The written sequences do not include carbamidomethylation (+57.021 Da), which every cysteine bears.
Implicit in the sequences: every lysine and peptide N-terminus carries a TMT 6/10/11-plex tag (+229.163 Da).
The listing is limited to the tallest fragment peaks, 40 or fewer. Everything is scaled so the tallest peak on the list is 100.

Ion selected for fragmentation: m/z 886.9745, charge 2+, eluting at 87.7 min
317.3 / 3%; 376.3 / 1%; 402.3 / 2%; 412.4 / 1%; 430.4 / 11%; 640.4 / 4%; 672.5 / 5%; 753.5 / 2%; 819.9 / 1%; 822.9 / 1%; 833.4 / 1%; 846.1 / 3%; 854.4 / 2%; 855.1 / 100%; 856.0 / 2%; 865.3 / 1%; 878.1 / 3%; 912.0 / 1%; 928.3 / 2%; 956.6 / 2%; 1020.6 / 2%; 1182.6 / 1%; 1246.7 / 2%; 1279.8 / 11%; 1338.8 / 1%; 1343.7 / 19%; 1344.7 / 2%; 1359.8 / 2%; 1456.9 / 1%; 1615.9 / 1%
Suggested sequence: SIPPEGLAQSELM(+15.99)R
Confidence: 90%
Mods: oxidation on M13
Chemical formula: C73[13C]4H130N19[15N]O25S
Backbone bonds with an ion: 4 of 13
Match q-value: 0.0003
Organism: Homo sapiens
Order not fixed by the main ion series: P3-E5, G6-E11, L12-R14
Peaks accounted for: {"317.3": "b_1", "402.3": "a_2", "412.4": "b_2-H2O", "430.4": "b_2", "672.5": "y_12++", "753.5": "b_5", "878.1": "parent-H2O++", "1020.6": "y_9", "1338.8": "b_11", "1343.7": "y_12", "1344.7": "y_12 iso1"}

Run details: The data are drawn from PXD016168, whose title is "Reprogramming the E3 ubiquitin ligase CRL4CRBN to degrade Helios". Sample origin: Homo sapiens. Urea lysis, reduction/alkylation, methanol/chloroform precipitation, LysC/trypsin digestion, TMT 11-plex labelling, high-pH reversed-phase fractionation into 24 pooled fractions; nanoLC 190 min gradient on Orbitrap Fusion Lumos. Sample conditions: run type: fraction series; strain: Jurkat; material: cells; health: T-cell acute lymphoblastic leukemia cell line; time: 4 hours; tmt channels: vehicle (DMSO) x3, ALV1 1 µM, ALV2 1 µM; fraction: 18. Digestion protease: trypsin. Tandem mass spectra were obtained on Orbitrap Fusion Lumos by means of CID fragmentation. Fragment masses are of low resolution, good to about 0.5 m/z.